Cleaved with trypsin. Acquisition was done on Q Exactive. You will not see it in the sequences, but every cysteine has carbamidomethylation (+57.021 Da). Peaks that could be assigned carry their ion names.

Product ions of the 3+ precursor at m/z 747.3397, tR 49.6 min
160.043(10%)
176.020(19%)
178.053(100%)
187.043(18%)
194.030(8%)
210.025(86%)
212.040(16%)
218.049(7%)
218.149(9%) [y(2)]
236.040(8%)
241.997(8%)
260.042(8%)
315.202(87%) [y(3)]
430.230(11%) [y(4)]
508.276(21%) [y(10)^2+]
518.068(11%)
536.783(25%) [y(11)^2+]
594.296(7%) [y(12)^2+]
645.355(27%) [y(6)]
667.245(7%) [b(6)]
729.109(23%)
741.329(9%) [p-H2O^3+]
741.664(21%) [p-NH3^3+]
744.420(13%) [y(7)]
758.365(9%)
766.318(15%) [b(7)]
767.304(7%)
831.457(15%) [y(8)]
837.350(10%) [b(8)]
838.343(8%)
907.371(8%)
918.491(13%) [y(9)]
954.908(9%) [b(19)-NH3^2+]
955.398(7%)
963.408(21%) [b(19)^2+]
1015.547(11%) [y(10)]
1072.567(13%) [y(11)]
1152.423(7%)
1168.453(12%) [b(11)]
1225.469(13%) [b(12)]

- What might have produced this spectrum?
  NNGDHEVASEDGPSSVSKDPAK (confident)

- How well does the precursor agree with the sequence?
  -0.7 ppm, based on a calculated m/z of 747.3402.

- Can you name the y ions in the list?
  y2, y3, y4, y6, y7, y8, y9, y10, y11 and y12.

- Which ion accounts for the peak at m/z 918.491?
  Peak at m/z 918.491, assigned y(9): the last 9 residues (SSVSKDPAK), charge 1+.

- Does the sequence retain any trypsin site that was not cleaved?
  1 in total, after K18.